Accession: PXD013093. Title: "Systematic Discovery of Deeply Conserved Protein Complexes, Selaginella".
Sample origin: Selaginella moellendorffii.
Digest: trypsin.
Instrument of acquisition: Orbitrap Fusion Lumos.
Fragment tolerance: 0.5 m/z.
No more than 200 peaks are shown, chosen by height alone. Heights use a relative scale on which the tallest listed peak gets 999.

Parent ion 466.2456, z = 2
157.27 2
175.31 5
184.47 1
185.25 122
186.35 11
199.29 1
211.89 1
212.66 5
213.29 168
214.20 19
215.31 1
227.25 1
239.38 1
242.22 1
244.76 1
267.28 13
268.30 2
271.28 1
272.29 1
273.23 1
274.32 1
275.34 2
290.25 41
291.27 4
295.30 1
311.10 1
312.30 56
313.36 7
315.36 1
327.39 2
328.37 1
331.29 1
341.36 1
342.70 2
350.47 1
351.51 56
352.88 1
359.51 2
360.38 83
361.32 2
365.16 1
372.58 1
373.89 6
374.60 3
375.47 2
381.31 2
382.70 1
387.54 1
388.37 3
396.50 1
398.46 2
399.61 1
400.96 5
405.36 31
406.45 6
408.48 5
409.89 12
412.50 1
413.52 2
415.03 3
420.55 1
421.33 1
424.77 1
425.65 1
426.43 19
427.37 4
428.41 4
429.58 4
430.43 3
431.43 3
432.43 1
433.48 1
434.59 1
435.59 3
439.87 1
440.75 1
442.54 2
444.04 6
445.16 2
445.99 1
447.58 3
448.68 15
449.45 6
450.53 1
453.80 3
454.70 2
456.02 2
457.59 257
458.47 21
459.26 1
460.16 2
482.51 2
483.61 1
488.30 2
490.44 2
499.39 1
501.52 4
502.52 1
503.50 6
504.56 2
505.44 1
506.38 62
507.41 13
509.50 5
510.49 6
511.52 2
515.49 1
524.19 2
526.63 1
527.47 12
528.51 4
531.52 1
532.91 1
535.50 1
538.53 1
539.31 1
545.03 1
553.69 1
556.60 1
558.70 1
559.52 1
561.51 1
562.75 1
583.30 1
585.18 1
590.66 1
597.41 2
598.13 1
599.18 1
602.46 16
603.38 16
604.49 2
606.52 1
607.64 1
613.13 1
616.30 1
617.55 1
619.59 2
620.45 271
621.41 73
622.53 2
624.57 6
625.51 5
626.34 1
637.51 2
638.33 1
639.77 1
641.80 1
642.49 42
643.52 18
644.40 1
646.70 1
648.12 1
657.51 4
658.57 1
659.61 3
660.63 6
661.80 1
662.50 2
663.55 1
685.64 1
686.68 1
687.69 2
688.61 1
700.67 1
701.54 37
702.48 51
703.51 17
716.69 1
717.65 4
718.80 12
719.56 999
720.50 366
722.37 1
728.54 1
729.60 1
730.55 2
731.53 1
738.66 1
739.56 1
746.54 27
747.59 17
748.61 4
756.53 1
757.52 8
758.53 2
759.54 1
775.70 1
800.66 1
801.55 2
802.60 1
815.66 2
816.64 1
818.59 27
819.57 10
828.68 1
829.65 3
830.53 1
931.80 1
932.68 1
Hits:
- LVVNTDDR - 99%
Mods: none; Monoisotopic mass: 930.4771 Da; Precursor mass error: -0.4 ppm; Matched intensity: 84%; From protein: Sedoheptulose-1,7-bisphosphatase, chloroplastic (SELMODRAFT_105333, D8RQS9); Residues: 285-292; Organism: Selaginella moellendorffii; Measured neutral mass: 930.477 Da; Order not fixed by the main ion series: D7-R8
Ion assignments: a2 185.25; b2 213.29; y2 290.25; b3 312.30; y6-H2O++ 351.51; y6++ 360.38; y3 405.36; y3 isotope 406.45; prec-H2O++ 457.59; y4 506.38; y4 isotope 507.41; y5 620.45; y5 isotope 621.41; b6 642.49; b6 isotope 643.52; y6-H2O 701.54; y6-NH3 702.48; y6-NH3 isotope 703.51; y6 719.56; y6 isotope 720.50; y7 818.59; y7 isotope 819.57